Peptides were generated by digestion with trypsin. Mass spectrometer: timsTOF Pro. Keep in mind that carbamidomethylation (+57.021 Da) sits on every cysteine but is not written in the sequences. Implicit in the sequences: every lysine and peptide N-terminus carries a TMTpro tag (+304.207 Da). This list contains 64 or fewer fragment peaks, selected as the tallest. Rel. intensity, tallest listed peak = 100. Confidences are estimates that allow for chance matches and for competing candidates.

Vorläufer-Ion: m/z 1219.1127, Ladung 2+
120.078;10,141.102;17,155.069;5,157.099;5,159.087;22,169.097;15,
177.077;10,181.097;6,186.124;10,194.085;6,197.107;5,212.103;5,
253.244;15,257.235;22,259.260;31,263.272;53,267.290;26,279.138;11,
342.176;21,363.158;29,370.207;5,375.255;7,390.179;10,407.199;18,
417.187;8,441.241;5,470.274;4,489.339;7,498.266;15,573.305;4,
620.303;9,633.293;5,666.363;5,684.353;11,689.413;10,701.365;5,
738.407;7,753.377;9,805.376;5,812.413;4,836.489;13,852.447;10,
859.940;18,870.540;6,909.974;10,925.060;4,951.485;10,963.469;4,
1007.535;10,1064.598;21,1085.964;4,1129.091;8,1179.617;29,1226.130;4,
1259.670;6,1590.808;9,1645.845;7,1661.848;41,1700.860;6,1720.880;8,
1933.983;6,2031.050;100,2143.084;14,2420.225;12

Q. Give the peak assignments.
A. {"y2": 279.138, "y3": 407.199, "y5": 620.303, "b2": 489.339, "b4": 689.413, "b5": 836.489, "b7": 1064.598, "b8": 1179.617, "b12": 1661.848, "b16": 2031.050, "b13-H2O": 1700.860, "int. NVQ": 342.176, "int. GVNV": 370.207, "imm F": 120.078}

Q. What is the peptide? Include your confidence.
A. ALEAFDLDPAQWGVNVQPY, very strong

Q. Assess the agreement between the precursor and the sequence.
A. Theoretical m/z = 1219.1216, thus error = -7.3 ppm.

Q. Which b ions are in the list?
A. b2, b4, b5, b7, b8, b12 and b16.